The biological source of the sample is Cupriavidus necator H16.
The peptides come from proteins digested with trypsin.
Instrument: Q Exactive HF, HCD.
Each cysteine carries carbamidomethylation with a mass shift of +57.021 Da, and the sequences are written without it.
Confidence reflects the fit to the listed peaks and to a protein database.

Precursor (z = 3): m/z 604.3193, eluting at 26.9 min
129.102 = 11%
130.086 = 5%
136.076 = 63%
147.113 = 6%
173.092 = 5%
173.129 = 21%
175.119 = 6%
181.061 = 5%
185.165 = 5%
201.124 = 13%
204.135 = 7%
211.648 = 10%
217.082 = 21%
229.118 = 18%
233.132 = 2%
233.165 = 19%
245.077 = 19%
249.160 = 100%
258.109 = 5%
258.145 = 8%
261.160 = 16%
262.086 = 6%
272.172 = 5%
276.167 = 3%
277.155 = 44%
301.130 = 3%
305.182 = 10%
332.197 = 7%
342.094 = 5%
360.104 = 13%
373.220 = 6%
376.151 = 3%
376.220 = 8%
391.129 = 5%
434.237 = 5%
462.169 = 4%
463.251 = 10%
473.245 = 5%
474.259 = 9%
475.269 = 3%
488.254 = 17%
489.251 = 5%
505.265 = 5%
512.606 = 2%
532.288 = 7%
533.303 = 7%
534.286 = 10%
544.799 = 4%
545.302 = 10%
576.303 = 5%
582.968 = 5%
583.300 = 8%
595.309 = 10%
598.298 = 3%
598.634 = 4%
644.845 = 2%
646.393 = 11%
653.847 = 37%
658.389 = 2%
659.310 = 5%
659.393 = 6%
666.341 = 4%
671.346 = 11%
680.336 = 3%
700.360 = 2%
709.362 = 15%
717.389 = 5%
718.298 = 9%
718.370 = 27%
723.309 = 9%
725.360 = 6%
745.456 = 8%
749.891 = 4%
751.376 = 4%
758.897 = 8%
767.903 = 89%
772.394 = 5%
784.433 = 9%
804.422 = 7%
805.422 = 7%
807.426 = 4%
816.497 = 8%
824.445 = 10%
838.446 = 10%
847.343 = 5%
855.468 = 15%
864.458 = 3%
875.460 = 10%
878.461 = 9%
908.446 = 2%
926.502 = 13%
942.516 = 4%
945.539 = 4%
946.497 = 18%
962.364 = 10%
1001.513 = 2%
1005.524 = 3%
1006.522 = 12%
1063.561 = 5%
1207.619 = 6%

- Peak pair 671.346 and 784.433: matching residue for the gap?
  For a gap of 113.087, the match is leucine or isoleucine (L/I), with residue mass 113.084.

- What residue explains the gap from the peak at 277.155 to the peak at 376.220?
  The two peaks differ by 99.065; this matches valine (V), residue mass 99.068.

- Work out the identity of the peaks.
  147.11 -> y1 +K | 204.14 -> y2 +G | 305.18 -> y3 +T | 463.25 -> y5 +SA | 534.29 -> y6 +A | 671.35 -> y7 +H | 784.43 -> y8 +L | 855.47 -> y9 +A | 926.50 -> y10 +A | 1063.56 -> y11 +H | 532.29 -> y11^2 | 1207.62 -> y13 +GS | 653.85 -> y14^2 +V | 767.90 -> y16^2 +VE | 824.45 -> y17^2 +I | 277.16 -> b2 +YI | 376.22 -> b3 +V | 505.27 -> b4 +E | 718.37 -> b14^2 | 129.10 -> y1-H2O | 130.09 -> y1-NH3 | 838.45 -> y9-NH3 | 595.31 -> y13-H2O^2 | 644.85 -> y14-H2O^2 | 758.90 -> y16-H2O^2 | 709.36 -> b14-H2O^2 | 249.16 -> a2 | 173.09 -> int AT | 201.12 -> int VE-CO | 229.12 -> int VE | 136.08 -> imm. Y

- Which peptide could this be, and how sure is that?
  {"YIVEVGSHAALHASATGK": "firm, 99%"}
Apparently also in the isolation window: M(+15.99)NEAVIVSTAR (2+), giving 175.12 -> y1 | 262.09 -> b2 | 391.13 -> b3 | 434.24 -> y4 | 462.17 -> b4 | 533.30 -> y5 | 745.46 -> y7 | 816.50 -> y8 | 945.54 -> y9